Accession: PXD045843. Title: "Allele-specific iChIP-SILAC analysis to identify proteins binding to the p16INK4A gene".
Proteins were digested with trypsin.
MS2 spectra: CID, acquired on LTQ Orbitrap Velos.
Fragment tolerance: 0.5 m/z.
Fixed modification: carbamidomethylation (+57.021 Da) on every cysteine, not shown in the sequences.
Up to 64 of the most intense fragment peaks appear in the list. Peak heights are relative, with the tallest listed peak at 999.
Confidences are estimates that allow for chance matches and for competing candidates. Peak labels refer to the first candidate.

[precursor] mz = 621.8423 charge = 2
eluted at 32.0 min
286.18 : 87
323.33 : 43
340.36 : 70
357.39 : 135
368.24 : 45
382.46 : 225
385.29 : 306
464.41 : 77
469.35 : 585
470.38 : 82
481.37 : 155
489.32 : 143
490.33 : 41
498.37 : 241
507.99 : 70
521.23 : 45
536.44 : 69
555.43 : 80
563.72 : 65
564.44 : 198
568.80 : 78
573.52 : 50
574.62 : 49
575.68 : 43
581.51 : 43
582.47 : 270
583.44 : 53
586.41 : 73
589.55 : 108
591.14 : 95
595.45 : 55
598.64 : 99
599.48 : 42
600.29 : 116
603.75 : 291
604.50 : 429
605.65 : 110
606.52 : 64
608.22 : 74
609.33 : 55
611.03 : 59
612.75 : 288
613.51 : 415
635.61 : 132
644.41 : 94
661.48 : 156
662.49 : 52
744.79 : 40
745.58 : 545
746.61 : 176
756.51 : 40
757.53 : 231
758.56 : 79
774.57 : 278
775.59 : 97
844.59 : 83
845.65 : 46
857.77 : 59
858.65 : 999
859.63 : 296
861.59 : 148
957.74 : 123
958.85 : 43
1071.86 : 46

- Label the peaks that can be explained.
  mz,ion
382.46,y3
469.35,y4
582.47,y5
745.58,y6
858.65,y7
957.74,y8
1071.86,y9
536.44,y9 2+
286.18,b3
385.29,b4
498.37,b5
661.48,b6
774.57,b7
861.59,b8
564.44,y5-H2O
368.24,b4-NH3
481.37,b5-NH3
644.41,b6-NH3
756.51,b7-H2O
757.53,b7-NH3
844.59,b8-NH3
357.39,a4
470.38,y4 isotope
583.44,y5 isotope
662.49,b6 isotope
746.61,y6 isotope
758.56,b7-NH3 isotope
775.59,b7 isotope
845.65,b8-NH3 isotope
859.63,y7 isotope
958.85,y8 isotope

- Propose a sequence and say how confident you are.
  {"GNNVLYISTQK[Label:13C(6)]": "firm, 99%"}

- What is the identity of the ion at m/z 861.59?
  You are looking at b8 at m/z 861.59, which corresponds to the first 8 residues (GNNVLYIS), charge 1+.